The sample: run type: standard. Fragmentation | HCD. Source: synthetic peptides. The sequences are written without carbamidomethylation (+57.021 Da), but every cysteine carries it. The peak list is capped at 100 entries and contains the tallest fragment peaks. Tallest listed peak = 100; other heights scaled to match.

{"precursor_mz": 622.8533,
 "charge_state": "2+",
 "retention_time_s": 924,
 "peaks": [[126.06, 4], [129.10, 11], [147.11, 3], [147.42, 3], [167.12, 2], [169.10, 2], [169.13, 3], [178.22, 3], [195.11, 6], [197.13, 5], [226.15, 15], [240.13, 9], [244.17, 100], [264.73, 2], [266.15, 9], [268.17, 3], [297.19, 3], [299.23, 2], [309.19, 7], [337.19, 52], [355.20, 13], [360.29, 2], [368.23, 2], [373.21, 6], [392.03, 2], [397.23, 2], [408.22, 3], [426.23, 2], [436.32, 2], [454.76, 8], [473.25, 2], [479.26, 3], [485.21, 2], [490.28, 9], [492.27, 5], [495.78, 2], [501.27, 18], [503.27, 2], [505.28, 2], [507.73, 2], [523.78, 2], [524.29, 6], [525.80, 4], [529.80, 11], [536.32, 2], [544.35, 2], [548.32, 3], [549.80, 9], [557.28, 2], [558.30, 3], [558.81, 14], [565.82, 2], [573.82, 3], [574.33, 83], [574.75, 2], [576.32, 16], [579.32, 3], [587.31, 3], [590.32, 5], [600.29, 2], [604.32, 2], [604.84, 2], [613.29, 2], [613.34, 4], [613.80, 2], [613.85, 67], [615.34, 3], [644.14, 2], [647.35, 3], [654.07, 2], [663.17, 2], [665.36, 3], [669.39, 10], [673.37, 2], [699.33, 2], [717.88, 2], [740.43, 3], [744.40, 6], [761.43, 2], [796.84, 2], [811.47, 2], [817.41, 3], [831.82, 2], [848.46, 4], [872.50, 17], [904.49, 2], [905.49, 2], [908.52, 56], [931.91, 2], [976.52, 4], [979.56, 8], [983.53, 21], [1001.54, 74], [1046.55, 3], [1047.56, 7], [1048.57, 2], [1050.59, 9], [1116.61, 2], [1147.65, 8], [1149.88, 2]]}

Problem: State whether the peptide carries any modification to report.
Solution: Negative.

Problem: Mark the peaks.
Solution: {"147.11": "y1", "244.17": "y2", "373.21": "y3", "669.39": "y6", "740.43": "y7", "811.47": "y8", "908.52": "y9", "454.76": "y9++", "979.56": "y10", "490.28": "y10++", "1050.59": "y11", "525.80": "y11++", "1147.65": "y12", "574.33": "y12++", "195.11": "b2", "266.15": "b3", "337.19": "b4", "505.28": "b6", "576.32": "b7", "673.37": "b8", "744.40": "b9", "872.50": "b10", "1001.54": "b11", "501.27": "b11++", "549.80": "b12++", "129.10": "y1-H2O", "226.15": "y2-H2O", "355.20": "y3-H2O", "983.53": "b11-H2O", "492.27": "b11-H2O++", "167.12": "a2", "309.19": "a4", "548.32": "a7", "613.85": "parent-H2O++", "169.10": "int PA", "240.13": "int PAA", "297.19": "int PAK", "368.23": "int APAK", "408.22": "int PAAPA", "426.23": "int PAKE", "479.26": "int PAAPAA", "536.32": "int PAAPAK"}

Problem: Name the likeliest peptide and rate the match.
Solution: PPAAPAAPAKEPK [almost certain]

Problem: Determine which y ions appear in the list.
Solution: y1, y2, y3, y6, y7, y8, y9, y10, y11 and y12.